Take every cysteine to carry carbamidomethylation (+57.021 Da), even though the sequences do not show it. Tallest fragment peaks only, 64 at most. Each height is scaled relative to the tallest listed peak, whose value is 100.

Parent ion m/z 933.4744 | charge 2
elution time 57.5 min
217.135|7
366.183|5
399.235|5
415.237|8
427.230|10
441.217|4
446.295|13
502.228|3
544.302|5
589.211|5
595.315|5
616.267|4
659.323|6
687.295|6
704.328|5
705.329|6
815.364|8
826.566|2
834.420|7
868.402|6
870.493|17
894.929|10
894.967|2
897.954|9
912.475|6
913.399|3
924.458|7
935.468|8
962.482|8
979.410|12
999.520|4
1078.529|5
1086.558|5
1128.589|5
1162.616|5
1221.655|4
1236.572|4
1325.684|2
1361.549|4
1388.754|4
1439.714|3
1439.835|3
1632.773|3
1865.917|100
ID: AQNIGGYYQ[Deamidated]PTPELVSK
Estimated confidence: almost certain, 98%
PTMs: deamidation on Q9
Formula: C84H128N20O28
Monoisotopic mass: 1864.9207 Da
Peak annotations: 399.235 a4; 427.230 b4; 446.295 y4; 704.328 b7; 870.493 y8; 897.954 y16^2+; 924.458 precursor-H2O^2+; 979.410 b9-NH3; 999.520 y9; 1162.616 y10; 1325.684 y11; 1439.714 y13; 1632.773 b15; 1865.917 precursor

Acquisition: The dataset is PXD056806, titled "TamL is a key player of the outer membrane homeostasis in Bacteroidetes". Organism of origin: Flavobacterium johnsoniae. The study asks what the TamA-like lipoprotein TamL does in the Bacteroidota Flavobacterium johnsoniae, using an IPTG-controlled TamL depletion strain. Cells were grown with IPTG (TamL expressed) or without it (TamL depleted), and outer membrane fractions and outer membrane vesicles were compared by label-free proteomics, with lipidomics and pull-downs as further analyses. Sample conditions: medium: CYE medium. The protease here was trypsin. The experiment used timsTOF Pro as its mass spectrometer.